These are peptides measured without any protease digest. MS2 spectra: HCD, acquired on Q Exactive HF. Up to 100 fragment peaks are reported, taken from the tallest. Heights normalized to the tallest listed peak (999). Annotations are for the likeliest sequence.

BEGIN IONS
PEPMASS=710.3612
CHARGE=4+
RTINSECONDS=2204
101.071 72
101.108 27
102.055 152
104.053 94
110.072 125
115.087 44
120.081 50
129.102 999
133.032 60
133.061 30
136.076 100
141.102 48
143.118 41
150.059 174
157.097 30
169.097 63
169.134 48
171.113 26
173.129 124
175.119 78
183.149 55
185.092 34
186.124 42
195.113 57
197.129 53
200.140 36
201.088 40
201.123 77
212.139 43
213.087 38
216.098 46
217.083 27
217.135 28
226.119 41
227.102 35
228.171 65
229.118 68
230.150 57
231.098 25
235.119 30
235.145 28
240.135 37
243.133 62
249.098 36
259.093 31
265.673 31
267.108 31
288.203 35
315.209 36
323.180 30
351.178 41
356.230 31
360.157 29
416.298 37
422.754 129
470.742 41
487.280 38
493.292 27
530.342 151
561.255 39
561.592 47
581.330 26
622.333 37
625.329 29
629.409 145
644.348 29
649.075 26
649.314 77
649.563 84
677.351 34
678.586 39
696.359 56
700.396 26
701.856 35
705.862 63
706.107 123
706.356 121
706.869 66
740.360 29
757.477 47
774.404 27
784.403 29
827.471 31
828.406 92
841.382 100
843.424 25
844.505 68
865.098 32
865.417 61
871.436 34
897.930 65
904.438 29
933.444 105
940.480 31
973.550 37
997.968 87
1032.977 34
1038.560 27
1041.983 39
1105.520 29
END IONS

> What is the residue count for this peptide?
Residue count: 24.

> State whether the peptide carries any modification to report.
No modifications to list.

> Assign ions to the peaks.
m/z 175.12: y1
m/z 288.20: y2
m/z 416.30: y3
m/z 530.34: y4
m/z 265.67: y4²⁺
m/z 629.41: y5
m/z 315.21: y5²⁺
m/z 757.48: y6
m/z 844.51: y7
m/z 422.75: y7²⁺
m/z 973.55: y8
m/z 487.28: y8²⁺
m/z 828.41: y21³⁺
m/z 228.17: b2
m/z 356.23: b3
m/z 493.29: b4
m/z 622.33: b5
m/z 841.38: b14²⁺
m/z 561.26: b14³⁺
m/z 897.93: b15²⁺
m/z 933.44: b16²⁺
m/z 997.97: b17²⁺
m/z 1105.52: b19²⁺
m/z 200.14: y3-NH3²⁺
m/z 827.47: y7-NH3
m/z 1032.98: b18-NH3²⁺
m/z 101.11: a1
m/z 705.86: parent-H2O⁴⁺
m/z 706.11: parent-NH3⁴⁺
m/z 101.07: imm Q
m/z 102.06: imm E
m/z 104.05: imm M
m/z 110.07: imm H
m/z 561.59: b14³⁺ isotope
m/z 706.36: parent-NH3⁴⁺ isotope

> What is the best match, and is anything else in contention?
KVQHEMEEAQERADIAESQVNKLR (confidence 0.99)

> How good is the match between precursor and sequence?
Expected m/z 710.3595; deviation +2.4 ppm.